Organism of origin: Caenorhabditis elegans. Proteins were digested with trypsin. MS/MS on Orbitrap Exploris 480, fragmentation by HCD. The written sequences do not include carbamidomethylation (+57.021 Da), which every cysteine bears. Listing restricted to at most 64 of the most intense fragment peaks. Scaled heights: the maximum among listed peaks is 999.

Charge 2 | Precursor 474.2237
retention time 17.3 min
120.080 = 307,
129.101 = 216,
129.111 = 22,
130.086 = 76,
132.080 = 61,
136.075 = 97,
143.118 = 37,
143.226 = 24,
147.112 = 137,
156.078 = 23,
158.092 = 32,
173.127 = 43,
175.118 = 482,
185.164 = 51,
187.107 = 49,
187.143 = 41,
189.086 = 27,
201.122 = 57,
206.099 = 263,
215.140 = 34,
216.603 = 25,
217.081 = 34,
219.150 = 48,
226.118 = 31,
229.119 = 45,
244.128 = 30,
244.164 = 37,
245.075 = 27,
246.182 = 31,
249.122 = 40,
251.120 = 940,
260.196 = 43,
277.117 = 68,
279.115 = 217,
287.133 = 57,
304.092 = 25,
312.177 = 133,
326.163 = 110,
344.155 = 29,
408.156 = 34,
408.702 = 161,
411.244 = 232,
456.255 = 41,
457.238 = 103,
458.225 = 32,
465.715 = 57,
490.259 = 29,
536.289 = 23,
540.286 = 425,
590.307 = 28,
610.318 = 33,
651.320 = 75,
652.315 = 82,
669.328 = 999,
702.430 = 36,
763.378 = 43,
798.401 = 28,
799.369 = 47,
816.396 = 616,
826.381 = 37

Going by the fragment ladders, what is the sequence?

Precursor at m/z 474.2237 and 2+, hence neutral mass 946.433 Da.

y ladder (C-terminus first), start = water + proton (19.018):
y1 175.118: +156.100 = R
y2 312.177: +137.059 = H
y3 411.244: +99.067 = V
y4 540.286: +129.042 = E
y5 669.328: +129.042 = E
y6 816.396: +147.068 = F
Intact peptide (MH+) less the final y ion: 131.04 = M

b series, read from the N-terminus, starting from a proton (1.007):
b2 279.115: +278.108 = a gap that could be D + Y, or F + M
b3 408.156: +129.041 = E

MFEEVHR is the matched peptide, and its calculated mass is 946.433 Da.

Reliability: 0.99
Interpreted peaks: 175.118 is y1 +R | 312.177 is y2 +H | 411.244 is y3 +V | 540.286 is y4 +E | 669.328 is y5 +E | 816.396 is y6 +F | 408.702 is y6^2 | 279.115 is b2 +MF | 408.156 is b3 +E | 158.092 is y1-17 | 651.320 is y5-18 | 326.163 is y5-18^2 | 799.369 is y6-17 | 251.120 is a2 | 201.122 is int(EV-28) | 229.119 is int(EV) | 249.122 is int(FE-28) | 277.117 is int(FE) | 120.080 is immonium F